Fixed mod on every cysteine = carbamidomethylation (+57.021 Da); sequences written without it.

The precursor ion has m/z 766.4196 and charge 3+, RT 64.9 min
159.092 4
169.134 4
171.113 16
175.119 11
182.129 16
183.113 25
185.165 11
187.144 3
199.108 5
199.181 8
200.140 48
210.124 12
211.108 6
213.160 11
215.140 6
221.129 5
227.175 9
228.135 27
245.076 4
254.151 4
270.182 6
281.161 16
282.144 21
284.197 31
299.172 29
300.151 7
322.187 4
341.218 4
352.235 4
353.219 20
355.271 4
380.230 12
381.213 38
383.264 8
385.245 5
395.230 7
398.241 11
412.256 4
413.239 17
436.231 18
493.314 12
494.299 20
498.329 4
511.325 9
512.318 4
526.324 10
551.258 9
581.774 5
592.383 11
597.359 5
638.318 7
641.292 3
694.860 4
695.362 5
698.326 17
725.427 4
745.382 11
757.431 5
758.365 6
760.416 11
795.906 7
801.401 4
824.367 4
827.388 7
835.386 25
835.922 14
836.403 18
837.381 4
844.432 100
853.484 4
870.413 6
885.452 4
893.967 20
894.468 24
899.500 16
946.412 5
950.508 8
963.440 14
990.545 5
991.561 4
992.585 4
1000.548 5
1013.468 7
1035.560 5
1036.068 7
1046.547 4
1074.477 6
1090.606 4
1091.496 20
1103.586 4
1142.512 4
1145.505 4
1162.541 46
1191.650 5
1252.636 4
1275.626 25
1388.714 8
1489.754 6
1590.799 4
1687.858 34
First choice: QVAVLVPTTLLAQQHFDNFR (confidence 99%)
Modified residues: none
Mass error: +1.8 ppm
Bonds covered: 18 of 19
Protein match: Transcription-repair-coupling factor (mfd, A0A6L9JII1)
Species: Photorhabdus laumondii
Residues the ladder does not order: Q1-V2
Fragment matches:
m/z 175.119: y1+ +R
m/z 322.187: y2+ +F
m/z 436.231: y3+ +N
m/z 551.258: y4+ +D
m/z 698.326: y5+ +F
m/z 835.386: y6+ +H
m/z 963.440: y7+ +Q
m/z 1091.496: y8+ +Q
m/z 1162.541: y9+ +A
m/z 581.774: y9++
m/z 1275.626: y10+ +L
m/z 638.318: y10++
m/z 1388.714: y11+ +L
m/z 694.860: y11++
m/z 1489.754: y12+ +T
m/z 745.382: y12++
m/z 1590.799: y13+ +T
m/z 795.906: y13++
m/z 1687.858: y14+ +P
m/z 844.432: y14++
m/z 893.967: y15++ +V
m/z 950.508: y16++ +L
m/z 1035.560: y18++ +AV
m/z 228.135: b2+ +QV
m/z 299.172: b3+ +A
m/z 398.241: b4+ +V
m/z 511.325: b5+ +L
m/z 946.412: y7-NH3+
m/z 1074.477: y8-NH3+
m/z 1145.505: y9-NH3+
m/z 835.922: y14-NH3++
m/z 885.452: y15-NH3++
m/z 210.124: b2-H2O+
m/z 211.108: b2-NH3+
m/z 281.161: b3-H2O+
m/z 282.144: b3-NH3+
m/z 380.230: b4-H2O+
m/z 381.213: b4-NH3+
m/z 493.314: b5-H2O+
m/z 494.299: b5-NH3+
m/z 592.383: b6-H2O+
m/z 200.140: a2+
m/z 760.416: prec-H2O+++
m/z 171.113: internal-VA
m/z 185.165: internal-VL-CO
m/z 187.144: internal-TL-CO
m/z 199.108: internal-PT
m/z 199.181: internal-LL-CO
m/z 213.160: internal-VL
m/z 215.140: internal-TL
m/z 227.175: internal-LL
m/z 270.182: internal-VAV
m/z 284.197: internal-AVL
m/z 300.151: internal-PTT
m/z 383.264: internal-VAVL
m/z 413.239: internal-PTTL
m/z 526.324: internal-PTTLL
m/z 597.359: internal-PTTLLA
m/z 695.362: y11++ isotope
m/z 836.403: y6+ isotope
m/z 894.468: y15++ isotope
m/z 1036.068: y18++ isotope

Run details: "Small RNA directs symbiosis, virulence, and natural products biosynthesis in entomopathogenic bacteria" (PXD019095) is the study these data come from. The sample is from Photorhabdus laumondii. The digesting enzyme was trypsin. Source instrument: Q Exactive.